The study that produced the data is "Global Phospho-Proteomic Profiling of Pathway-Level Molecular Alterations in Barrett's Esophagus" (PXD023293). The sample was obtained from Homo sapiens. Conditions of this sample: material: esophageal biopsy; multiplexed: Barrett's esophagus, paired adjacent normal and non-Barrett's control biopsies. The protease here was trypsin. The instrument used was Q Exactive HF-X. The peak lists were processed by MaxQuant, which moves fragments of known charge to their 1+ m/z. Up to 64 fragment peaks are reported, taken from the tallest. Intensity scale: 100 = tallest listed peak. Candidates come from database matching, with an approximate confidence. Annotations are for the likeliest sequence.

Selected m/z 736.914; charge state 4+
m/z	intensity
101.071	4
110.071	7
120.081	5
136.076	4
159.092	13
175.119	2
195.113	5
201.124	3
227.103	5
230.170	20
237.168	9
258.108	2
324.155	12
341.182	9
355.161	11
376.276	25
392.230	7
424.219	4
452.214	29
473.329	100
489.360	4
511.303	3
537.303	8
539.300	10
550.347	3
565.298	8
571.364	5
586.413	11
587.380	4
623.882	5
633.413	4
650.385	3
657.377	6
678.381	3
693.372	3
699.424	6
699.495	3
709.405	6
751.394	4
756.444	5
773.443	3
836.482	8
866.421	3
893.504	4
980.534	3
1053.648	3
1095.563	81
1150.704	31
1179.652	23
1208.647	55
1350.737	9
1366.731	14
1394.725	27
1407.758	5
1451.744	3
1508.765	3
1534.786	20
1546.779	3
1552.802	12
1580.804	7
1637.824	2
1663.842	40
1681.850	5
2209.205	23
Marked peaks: y1 +K(+229.16) 376.276 | y2 +P 473.329 | y2++ 237.168 | y3 +L 586.413 | y4 +L 699.495 | y7 +PEQ 1053.648 | y8 +P 1150.704 | b3 +(+229.16)-LVE 571.364 | b4 +Q 699.424 | b5 +H 836.482 | b6 +G 893.504 | b7 +S 980.534 | b8 +D 1095.563 | b9 +I 1208.647 | b10 +W 1394.725 | b11 +W 1580.804 | b12 +T 1681.850 | y9-NH3++ 623.882 | b12-H2O 1663.842 | a10 1366.731 | a11 1552.802 | int PP 195.113 | int PE 227.103 | int EQ 258.108 | int PPE 324.155 | int PEQ 355.161 | int PPEQ 452.214 | int PPEQL 565.298 | int PPEQLL 678.381 | immonium Q 101.071 | immonium H 110.071 | immonium W 159.092 | tag ion 230.170
Proposed peptide: (+229.16)-LVEQHGSDIWWTLPPEQLLPK(+229.16)
Est. probability: 0.99
Close rivals: none found
Mods: a TMT 6/10/11-plex tag on the N-terminus and a TMT 6/10/11-plex tag on K21; Formula: C133[13C]8H216N30[15N]2O36; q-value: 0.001; Organism: Homo sapiens; Neutral mass: 2943.627 Da